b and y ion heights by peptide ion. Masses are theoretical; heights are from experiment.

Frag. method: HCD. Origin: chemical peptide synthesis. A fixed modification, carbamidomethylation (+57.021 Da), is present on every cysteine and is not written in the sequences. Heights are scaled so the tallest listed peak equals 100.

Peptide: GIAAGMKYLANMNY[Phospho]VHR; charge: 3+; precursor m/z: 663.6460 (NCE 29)
171.1128: 38% [b2]
175.1190: 12% [y1]
242.1499: 32% [b3]
312.1779: 10% [y2]
313.1870: 7% [b4]
327.6416: 3% [y4^2]
370.2085: 2% [b5]
384.6631: 5% [y5^2]
411.2463: 12% [y3]
450.1833: 13% [y6^2]
501.2490: 3% [b6]
507.2048: 10% [y7^2]
542.7233: 4% [y8^2]
545.7893: 2% [b11^2]
599.2654: 2% [y9^2]
611.3096: 2% [b12^2]
629.3439: 2% [b7]
654.2759: 19% [y4]
680.7971: 4% [y10^2]
744.8445: 15% [y11^2]
768.3188: 44% [y5]
792.4073: 13% [b8]
810.3647: 6% [y12^2]
838.8755: 45% [y13^2]
839.3801: 35% [b15^2]
874.3940: 47% [y14^2]
899.3594: 20% [y6]
905.4913: 8% [b9]
909.9126: 100% [y15^2]
976.5284: 9% [b10]
1013.4023: 19% [y7]
1084.4393: 14% [y8]
1090.5714: 10% [b11]
1197.5234: 10% [y9]
1360.5868: 9% [y10]

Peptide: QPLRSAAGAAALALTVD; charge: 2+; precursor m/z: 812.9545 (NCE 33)
134.0448: 4% [y1]
226.1186: 6% [b2]
233.1132: 15% [y2]
334.1609: 6% [y3]
339.2027: 4% [b3]
426.7379: 5% [b9^2]
462.2565: 36% [b10^2]
497.7751: 100% [b11^2]
554.3171: 50% [b12^2]
589.8356: 28% [b13^2]
653.3729: 4% [b6]
696.9016: 4% [b15^2]
724.4100: 3% [b7]
781.4315: 4% [b8]
852.4686: 5% [b9]
923.5057: 17% [b10]
994.5428: 53% [b11]
1107.6270: 29% [b12]
1178.6641: 28% [b13]
1291.7480: 12% [b14]

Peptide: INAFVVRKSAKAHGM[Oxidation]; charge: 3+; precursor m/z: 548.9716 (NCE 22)
166.0532: 28% [y1]
223.0747: 4% [y2]
228.1343: 35% [b2]
299.1714: 14% [b3]
359.1711: 3% [y7^2]
446.2398: 2% [b4]
464.7900: 3% [b8^2]
501.2691: 3% [y9^2]
508.3060: 2% [b9^2]
545.3082: 2% [b5]
550.8033: 11% [y10^2]
600.3375: 22% [y11^2]
630.3028: 2% [y6]
673.8717: 48% [y12^2]
709.3903: 100% [y13^2]
711.9200: 8% [b13^2]
717.3348: 3% [y7]
766.4117: 61% [y14^2]

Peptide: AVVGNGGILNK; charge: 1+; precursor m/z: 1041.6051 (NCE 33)
147.1128: 15% [y1]
171.1128: 27% [b2]
261.1557: 67% [y2]
270.1812: 15% [b3]
374.2398: 83% [y3]
441.2456: 15% [b5]
487.3239: 29% [y4]
498.2671: 23% [b6]
544.3453: 40% [y5]
555.2885: 43% [b7]
601.3668: 71% [y6]
668.3726: 47% [b8]
715.4097: 21% [y7]
772.4312: 100% [y8]
781.4567: 21% [b9]
871.4996: 66% [y9]

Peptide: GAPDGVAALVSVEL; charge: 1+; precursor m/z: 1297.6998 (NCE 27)
261.1445: 1% [y2]
360.2129: 1% [y3]
447.2449: 3% [y4]
497.2354: 17% [b6]
546.3134: 2% [y5]
568.2725: 17% [b7]
639.3097: 39% [b8]
659.3974: 6% [y6]
730.4345: 4% [y7]
752.3937: 83% [b9]
801.4716: 3% [y8]
851.4622: 100% [b10]
938.4942: 31% [b11]
1037.5626: 25% [b12]
1166.6052: 19% [b13]
1169.6412: 19% [y12]

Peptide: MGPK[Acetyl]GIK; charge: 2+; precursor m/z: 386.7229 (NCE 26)
147.1128: 12% [y1]
189.0692: 13% [b2]
260.1969: 9% [y2]
292.6920: 36% [y5^2]
317.2183: 9% [y3]
321.2027: 14% [y6^2]
456.2275: 2% [b4]
513.2490: 3% [b5]
584.3766: 36% [y5]
626.3331: 3% [b6]
641.3981: 100% [y6]

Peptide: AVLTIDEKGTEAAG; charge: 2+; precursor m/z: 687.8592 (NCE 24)
147.0764: 38% [y2]
171.1128: 100% [b2]
218.1135: 17% [y3]
284.1969: 64% [b3]
347.1561: 4% [y4]
385.2445: 57% [b4]
495.7405: 4% [y10^2]
498.3286: 13% [b5]
505.2253: 5% [y6]
514.7848: 2% [b10^2]
546.2644: 6% [y11^2]
579.3060: 43% [b11^2]
602.8064: 36% [y12^2]
614.8246: 58% [b12^2]
633.3203: 11% [y7]
650.3432: 26% [b13^2]
742.3981: 5% [b7]
762.3629: 20% [y8]
870.4931: 3% [b8]
877.3898: 87% [y9]
990.4738: 64% [y10]
1028.5623: 7% [b10]
1091.5215: 85% [y11]
1157.6049: 22% [b11]
1204.6056: 34% [y12]
1228.6420: 20% [b12]

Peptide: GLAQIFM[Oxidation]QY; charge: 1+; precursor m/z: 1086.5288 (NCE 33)
171.1128: 52% [b2]
182.0812: 4% [y1]
242.1499: 77% [b3]
310.1397: 66% [y2]
370.2085: 100% [b4]
457.1751: 81% [y3]
483.2926: 37% [b5]
604.2436: 26% [y4]
630.3610: 19% [b6]
717.3276: 4% [y5]
777.3964: 8% [b7]
905.4550: 2% [b8]